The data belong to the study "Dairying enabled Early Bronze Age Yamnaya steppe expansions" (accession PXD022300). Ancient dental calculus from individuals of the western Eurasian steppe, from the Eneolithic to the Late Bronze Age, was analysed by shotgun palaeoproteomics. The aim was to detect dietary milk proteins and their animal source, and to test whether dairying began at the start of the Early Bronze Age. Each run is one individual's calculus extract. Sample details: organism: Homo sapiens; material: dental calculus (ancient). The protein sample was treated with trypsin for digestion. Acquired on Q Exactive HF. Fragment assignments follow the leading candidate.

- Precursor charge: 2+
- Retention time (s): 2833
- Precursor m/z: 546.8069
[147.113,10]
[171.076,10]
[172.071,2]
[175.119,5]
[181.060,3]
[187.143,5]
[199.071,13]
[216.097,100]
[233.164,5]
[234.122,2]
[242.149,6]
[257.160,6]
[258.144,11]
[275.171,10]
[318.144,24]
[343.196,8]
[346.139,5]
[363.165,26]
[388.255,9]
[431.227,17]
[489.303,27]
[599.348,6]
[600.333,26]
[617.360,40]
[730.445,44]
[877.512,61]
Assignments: y1 147.113, y2 275.171, y3 388.255, y4 489.303, y5 617.360, y6 730.445, y7 877.512, b2 216.097, b3 363.165, y2-H2O 257.160, y2-NH3 258.144, y5-H2O 599.348, y5-NH3 600.333, b2-NH3 199.071, b3-NH3 346.139, internal LQ 242.149, internal LQT 343.196
Possible sequences: {"TNFLQTLQK": "firm"}
Modified residues: none
Monoisotopic mass: 1091.5975 Da
Precursor error: +1.6 ppm
Share of listed intensity explained: 85%
Cleavages seen: 7 of 8
Residues whose order the peaks leave open: T1-N2